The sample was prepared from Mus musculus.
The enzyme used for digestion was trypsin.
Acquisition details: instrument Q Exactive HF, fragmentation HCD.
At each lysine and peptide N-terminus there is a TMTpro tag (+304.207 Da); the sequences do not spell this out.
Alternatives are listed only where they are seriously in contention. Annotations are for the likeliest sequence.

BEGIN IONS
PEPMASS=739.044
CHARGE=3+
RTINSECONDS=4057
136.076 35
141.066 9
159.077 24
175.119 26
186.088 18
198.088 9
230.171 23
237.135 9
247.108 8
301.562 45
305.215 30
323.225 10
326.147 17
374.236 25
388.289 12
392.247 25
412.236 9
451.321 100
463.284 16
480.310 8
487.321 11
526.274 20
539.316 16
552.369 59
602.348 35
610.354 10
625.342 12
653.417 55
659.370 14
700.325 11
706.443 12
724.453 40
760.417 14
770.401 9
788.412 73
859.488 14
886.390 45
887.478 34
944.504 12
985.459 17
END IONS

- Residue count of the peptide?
  Peptide length = 15 residues.

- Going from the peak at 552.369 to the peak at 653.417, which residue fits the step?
  The spacing comes out at 101.048. That corresponds to threonine (T), residue mass 101.048.

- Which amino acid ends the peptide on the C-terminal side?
  Lysine, written K.

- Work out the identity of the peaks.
  451.32 = y1 +K, 552.37 = y2 +T, 653.42 = y3 +T, 724.45 = y4 +A, 700.33 = b3 +S(ph)LD, 886.39 = b5 +GE, 985.46 = b6 +V, 706.44 = y4-H2O, 487.32 = b2-H3PO4, 602.35 = b3-H3PO4, 659.37 = b4-H3PO4, 788.41 = b5-H3PO4, 887.48 = b6-H3PO4, 944.50 = b7-H3PO4, 141.07 = int(GT-H2O), 159.08 = int(GT), 186.09 = int(GQ), 136.08 = immonium Y, 305.22 = intact tag

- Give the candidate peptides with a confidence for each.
  1. S(ph)LDGEVGTGQYATTK, probability 99%

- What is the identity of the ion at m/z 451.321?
  Ion: y1. m/z: 451.321. Corresponds to the last residue (K), charge 1+.